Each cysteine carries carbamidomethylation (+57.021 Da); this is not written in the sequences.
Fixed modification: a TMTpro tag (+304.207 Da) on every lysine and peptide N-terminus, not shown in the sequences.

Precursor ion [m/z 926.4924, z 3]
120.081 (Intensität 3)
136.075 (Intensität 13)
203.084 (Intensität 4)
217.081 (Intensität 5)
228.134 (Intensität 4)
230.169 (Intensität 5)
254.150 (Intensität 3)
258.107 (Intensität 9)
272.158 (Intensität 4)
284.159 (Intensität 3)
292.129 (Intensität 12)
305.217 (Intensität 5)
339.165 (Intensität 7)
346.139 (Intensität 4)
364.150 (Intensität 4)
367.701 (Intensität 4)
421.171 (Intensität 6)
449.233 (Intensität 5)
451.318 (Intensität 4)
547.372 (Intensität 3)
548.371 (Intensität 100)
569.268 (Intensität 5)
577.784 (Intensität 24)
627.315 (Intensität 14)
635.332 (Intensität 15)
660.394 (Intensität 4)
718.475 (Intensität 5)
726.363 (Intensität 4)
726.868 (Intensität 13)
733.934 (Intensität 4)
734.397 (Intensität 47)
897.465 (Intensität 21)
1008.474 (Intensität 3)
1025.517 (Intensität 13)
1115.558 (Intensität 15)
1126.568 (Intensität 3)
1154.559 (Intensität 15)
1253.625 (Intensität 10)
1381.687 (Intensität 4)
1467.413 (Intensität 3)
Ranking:
- NSEVYQEVQAMFDTLGIPK 99%
Mods: only the fixed ones
Monoisotopic mass: 2776.4603 Da
Share of listed intensity explained: 72%
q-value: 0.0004
Protein's organism: Homo sapiens
Precursor neutral mass: 2776.455 Da
Stretches of unproven order: N1-E3, A10-L15, G16-I17
Fragment ions: [(120.081, "imm F"), (136.075, "imm Y"), (203.084, "int AM"), (217.081, "int SE"), (228.134, "int VQ"), (254.150, "int TLG-H2O"), (258.107, "int QE"), (272.158, "int TLG"), (292.129, "int YQ"), (346.139, "int FDT-H2O"), (364.150, "int FDT"), (421.171, "int YQE"), (451.318, "y1+"), (548.371, "y2+"), (635.332, "b3+"), (718.475, "y4+"), (734.397, "b4+"), (897.465, "b5+"), (1025.517, "b6+"), (1126.568, "a7+"), (1154.559, "b7+"), (1253.625, "b8+"), (1381.687, "b9+")]

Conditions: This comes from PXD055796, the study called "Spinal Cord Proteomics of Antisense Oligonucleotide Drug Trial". The sample was taken from Homo sapiens. Recorded for this sample: run type: fraction series; material: spinal cord tissue; extract: high-pH reversed-phase peptide fraction; fraction: 05. The proteins underwent trypsin digestion. The spectra come from Orbitrap Astral, and fragmentation was by HCD.